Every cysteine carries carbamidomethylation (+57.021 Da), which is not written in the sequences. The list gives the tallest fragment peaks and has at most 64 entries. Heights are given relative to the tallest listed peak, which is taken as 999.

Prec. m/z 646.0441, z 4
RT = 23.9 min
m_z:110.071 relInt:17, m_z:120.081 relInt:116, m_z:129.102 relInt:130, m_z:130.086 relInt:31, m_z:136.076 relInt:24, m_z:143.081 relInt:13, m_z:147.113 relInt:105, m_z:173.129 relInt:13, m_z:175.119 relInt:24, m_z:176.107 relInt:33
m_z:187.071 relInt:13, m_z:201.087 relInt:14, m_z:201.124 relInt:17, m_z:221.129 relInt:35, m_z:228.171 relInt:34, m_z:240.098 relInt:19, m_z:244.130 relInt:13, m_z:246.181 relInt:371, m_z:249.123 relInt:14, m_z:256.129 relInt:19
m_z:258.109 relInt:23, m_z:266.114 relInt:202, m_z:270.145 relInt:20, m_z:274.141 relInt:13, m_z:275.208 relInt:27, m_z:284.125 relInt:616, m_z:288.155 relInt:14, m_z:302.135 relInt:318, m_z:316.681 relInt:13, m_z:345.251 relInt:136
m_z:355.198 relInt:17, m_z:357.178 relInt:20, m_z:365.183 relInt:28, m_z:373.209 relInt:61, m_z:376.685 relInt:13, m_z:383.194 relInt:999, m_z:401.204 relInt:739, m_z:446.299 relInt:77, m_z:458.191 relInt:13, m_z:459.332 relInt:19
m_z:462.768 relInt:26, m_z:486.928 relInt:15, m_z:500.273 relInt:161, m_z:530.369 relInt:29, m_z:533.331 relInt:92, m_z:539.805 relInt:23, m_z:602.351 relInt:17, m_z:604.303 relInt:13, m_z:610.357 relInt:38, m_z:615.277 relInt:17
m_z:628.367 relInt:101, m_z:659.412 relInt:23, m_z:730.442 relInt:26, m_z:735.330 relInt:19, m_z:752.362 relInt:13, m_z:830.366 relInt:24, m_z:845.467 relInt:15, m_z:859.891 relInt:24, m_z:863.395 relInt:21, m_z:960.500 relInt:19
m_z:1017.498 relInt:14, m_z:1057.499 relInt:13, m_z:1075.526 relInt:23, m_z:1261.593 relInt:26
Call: FTDKDQQPSGSEGEDDDAEAALKK, 90%
Modified residues: none
Molecular formula: C106H165N29O46
Precursor mass error: +0.4 ppm
Bond coverage: 13 of 23
Protein match: THUMP domain-containing protein 1 (THUMPD1, Q9NXG2)
Position in protein: 78-101
Organism: Homo sapiens
Order not shown by the fragments: F1-T2, D3-Q6, P8-E12, G13-E14, A21-L22
Fragment matches:
129.102 → y(1)-H2O
120.081 → immonium F
147.113 → y(1)
221.129 → a(2)
130.086 → y(1)-NH3
530.369 → y(5)
275.208 → y(2)
730.442 → y(7)
1261.593 → y(12)
859.891 → y(17)++
1075.526 → y(10)
659.412 → y(6)
863.395 → b(7)
459.332 → y(4)
735.330 → b(6)
960.500 → y(9)
845.467 → y(8)
249.123 → b(2)

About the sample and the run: Sample origin: Homo sapiens. Sample details: strain: HEK293T; material: cells; genotype: overexpression of Flag-tagged Amuc_2172; treatment: bait: Flag-Amuc_2172; extract: anti-Flag immunoprecipitation. The digestion used trypsin. MS2 spectra: HCD, acquired on Orbitrap Fusion Lumos.